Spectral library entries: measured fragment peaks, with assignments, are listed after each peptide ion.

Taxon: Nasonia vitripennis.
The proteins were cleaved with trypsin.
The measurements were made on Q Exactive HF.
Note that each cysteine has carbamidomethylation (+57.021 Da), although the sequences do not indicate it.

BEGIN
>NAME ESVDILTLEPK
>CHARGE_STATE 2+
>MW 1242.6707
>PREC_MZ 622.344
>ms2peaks
86.097 ... 999 = L/I immonium
101.071 ... 79
102.055 ... 166 = a1
110.071 ... 82
120.081 ... 426
129.102 ... 317 = y1-H2O
130.065 ... 73
130.086 ... 100 = y1-NH3
136.076 ... 177
143.118 ... 73
147.112 ... 179 = y1
159.091 ... 83
159.113 ... 36 = int(SV-CO)
169.133 ... 164
171.076 ... 113
173.128 ... 61
175.119 ... 157
183.113 ... 65
183.149 ... 60
186.123 ... 122
187.107 ... 71 = int(SV)
189.086 ... 123 = a2
197.128 ... 160 = int(LT-H2O)
199.070 ... 205 = b2-H2O
199.180 ... 155 = int(IL-CO)
200.138 ... 270
201.123 ... 217 = int(DI-CO)
214.118 ... 36
215.103 ... 98 = int(VD)
215.139 ... 81 = int(LT)
217.081 ... 169 = b2
226.154 ... 111 = y2-H2O
227.175 ... 167 = int(IL)
228.133 ... 143
229.118 ... 78 = int(DI)
233.165 ... 110
243.132 ... 48 = int(LE)
244.165 ... 787 = y2
252.134 ... 91
261.159 ... 61
270.144 ... 86
280.129 ... 73
298.139 ... 194 = b3-H2O
302.503 ... 58
310.212 ... 64
341.218 ... 227
355.197 ... 140 = y3-H2O
367.161 ... 105
373.207 ... 79 = y3
413.166 ... 443 = b4-H2O
431.175 ... 66 = b4
457.268 ... 52 = int(LTLE)
486.290 ... 80 = y4
498.255 ... 122
526.248 ... 131 = b5-H2O
587.340 ... 366 = y5
700.423 ... 536 = y6
706.855 ... 53
813.509 ... 179 = y7
879.508 ... 101
881.414 ... 51
928.535 ... 326 = y8
1016.549 ... 76
1027.595 ... 91 = y9
END
Confidence: near certain, 99%

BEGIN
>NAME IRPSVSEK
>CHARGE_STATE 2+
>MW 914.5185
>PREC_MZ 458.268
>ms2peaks
70.066 ... 144 = P immonium
72.081 ... 281 = V immonium
84.045 ... 110 = E-H2O immonium
84.081 ... 509 = K-NH3 immonium
86.097 ... 344 = L/I immonium
88.040 ... 31
101.071 ... 95
101.107 ... 34 = K immonium
102.055 ... 195 = E immonium
110.071 ... 233
129.102 ... 999 = y1-H2O
130.086 ... 423 = y1-NH3
136.075 ... 103
143.082 ... 33
147.113 ... 752 = y1
159.113 ... 30
166.060 ... 129
175.119 ... 142
186.561 ... 30
188.104 ... 47
197.128 ... 112
199.070 ... 32
209.139 ... 52
215.139 ... 176
216.098 ... 42
220.108 ... 117
225.124 ... 49
237.135 ... 224
240.133 ... 105
253.165 ... 259 = b2-NH3
258.144 ... 195 = y2-H2O
270.193 ... 168 = b2
275.171 ... 38
276.155 ... 31 = y2
280.679 ... 48
312.187 ... 31
338.186 ... 30
363.185 ... 103 = y3
365.192 ... 52
394.737 ... 31
401.724 ... 34 = y7++
408.720 ... 198
438.229 ... 32
441.246 ... 37
449.255 ... 140
450.252 ... 206
475.240 ... 85
478.276 ... 31
525.346 ... 110 = a5
540.320 ... 48
541.321 ... 54
553.343 ... 161 = b5
560.348 ... 103
589.279 ... 121
622.362 ... 42 = b6-H2O
640.381 ... 168 = b6
646.339 ... 186 = y6
662.352 ... 41
675.376 ... 102
679.378 ... 40
687.392 ... 38
702.364 ... 88
741.426 ... 119 = a7
769.418 ... 228 = b7
END
Confidence: near certain, 99%

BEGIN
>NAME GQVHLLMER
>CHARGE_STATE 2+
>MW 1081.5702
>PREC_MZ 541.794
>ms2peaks
75.056 ... 50
84.045 ... 107 = E-H2O immonium
84.081 ... 261
86.097 ... 872 = L/I immonium
101.071 ... 127 = Q immonium
102.055 ... 120 = E immonium
104.053 ... 79 = M immonium
110.071 ... 312 = H immonium
120.081 ... 199
129.066 ... 52
129.102 ... 495
130.086 ... 122
136.075 ... 266
143.117 ... 64
147.112 ... 204
158.092 ... 46 = a2
159.076 ... 42
159.112 ... 73
169.060 ... 90 = b2-NH3
169.133 ... 51
171.112 ... 51
173.092 ... 72
173.128 ... 143
175.119 ... 292 = y1
186.087 ... 398 = b2
187.070 ... 44
187.107 ... 69
187.144 ... 999
197.128 ... 65
200.139 ... 109
201.123 ... 70
215.138 ... 262
223.107 ... 235
228.134 ... 64
237.134 ... 56
241.630 ... 74
246.126 ... 44
251.149 ... 85
258.144 ... 64
262.151 ... 51
275.169 ... 73
276.159 ... 129
290.158 ... 63
399.717 ... 247 = y6++
422.213 ... 65 = b4
435.201 ... 53 = y3
449.253 ... 67 = y7++
480.169 ... 53
533.284 ... 52 = precursor-NH3++
535.296 ... 49 = b5
548.286 ... 171 = y4
572.314 ... 49
573.325 ... 53
586.279 ... 59
586.774 ... 64
625.786 ... 54
629.377 ... 53
661.370 ... 278 = y5
665.365 ... 66
798.427 ... 214 = y6
832.480 ... 75
866.383 ... 47
867.419 ... 237
897.497 ... 85 = y7
END
Confidence: near certain, 99%

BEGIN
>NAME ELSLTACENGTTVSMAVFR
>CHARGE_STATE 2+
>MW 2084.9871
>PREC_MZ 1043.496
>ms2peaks
173.128 ... 86
175.119 ... 128 = y1
201.123 ... 134
215.139 ... 76 = a2
219.149 ... 190
243.133 ... 54 = b2
247.144 ... 359
282.181 ... 148
284.159 ... 57
288.083 ... 76
300.191 ... 55
312.155 ... 105 = b3-H2O
322.187 ... 98 = y2
330.175 ... 87
346.214 ... 125
359.118 ... 51
402.112 ... 54
421.257 ... 53 = y3
429.249 ... 488
437.252 ... 51
447.260 ... 182
490.307 ... 60
492.296 ... 68 = y4
501.184 ... 69
508.278 ... 54
526.288 ... 69 = b5-H2O
528.318 ... 218
538.297 ... 68
546.331 ... 58
571.323 ... 78
572.218 ... 81
592.319 ... 70
597.332 ... 60 = b6-H2O
623.336 ... 54 = y5
631.842 ... 56
639.345 ... 81
643.248 ... 73
710.367 ... 208 = y6
756.339 ... 51
809.435 ... 63 = y7
849.484 ... 451
910.483 ... 99 = y8
977.544 ... 94
983.383 ... 52
1011.526 ... 55 = y9
1064.574 ... 95
1068.549 ... 145 = y10
1165.616 ... 91
1166.598 ... 80
1182.594 ... 149 = y11
1245.639 ... 120
1246.113 ... 52
1262.673 ... 999
1276.644 ... 77
1293.665 ... 53
1311.638 ... 123 = y12
1376.716 ... 433
1471.669 ... 231 = y13
1539.783 ... 580
1542.719 ... 254 = y14
1638.847 ... 92
1643.762 ... 146 = y15
1739.897 ... 80
1837.803 ... 68
END
Confidence: near certain, 99%

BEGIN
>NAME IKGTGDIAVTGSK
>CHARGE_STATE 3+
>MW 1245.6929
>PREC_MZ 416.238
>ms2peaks
87.100 ... 97
101.071 ... 129
102.055 ... 55
129.066 ... 95
129.102 ... 741 = y1-H2O
130.087 ... 174 = y1-NH3
136.076 ... 54
143.118 ... 280 = int(AV-CO)
145.061 ... 41 = int(GS)
147.113 ... 411 = y1
155.118 ... 39
157.097 ... 154
157.134 ... 39 = int(IA-CO)
159.076 ... 114 = int(GT)
171.112 ... 153 = int(AV)
173.128 ... 125 = int(VT-CO)
175.119 ... 117
183.113 ... 690 = int(VT-H2O)
185.128 ... 112 = int(IA)
199.181 ... 159
200.103 ... 107
200.139 ... 44
201.123 ... 649 = int(VT)
211.108 ... 175
216.134 ... 55 = y2-H2O
218.149 ... 198
229.119 ... 47 = int(DI)
234.144 ... 166 = y2
242.186 ... 96 = b2
244.164 ... 40
256.165 ... 48
268.130 ... 121
271.142 ... 38
274.103 ... 37 = int(TGD)
286.655 ... 97 = b6++
289.187 ... 382
291.166 ... 431 = y3
311.170 ... 109
329.198 ... 36 = y7-H2O++
331.123 ... 52 = int(GTGD)
339.166 ... 220
374.205 ... 103 = y4-H2O
392.213 ... 999 = y4
402.271 ... 200
410.199 ... 49
444.279 ... 55
459.219 ... 145
469.203 ... 57
473.311 ... 419
487.215 ... 111
491.282 ... 759 = y5
544.320 ... 40
554.292 ... 59 = b6-H2O
562.318 ... 739 = y6
572.304 ... 793 = b6
601.366 ... 614
604.323 ... 187
643.341 ... 132
657.403 ... 37
675.367 ... 191
685.386 ... 332 = b7
714.374 ... 52
732.389 ... 487
756.433 ... 213
END
Confidence: near certain, 99%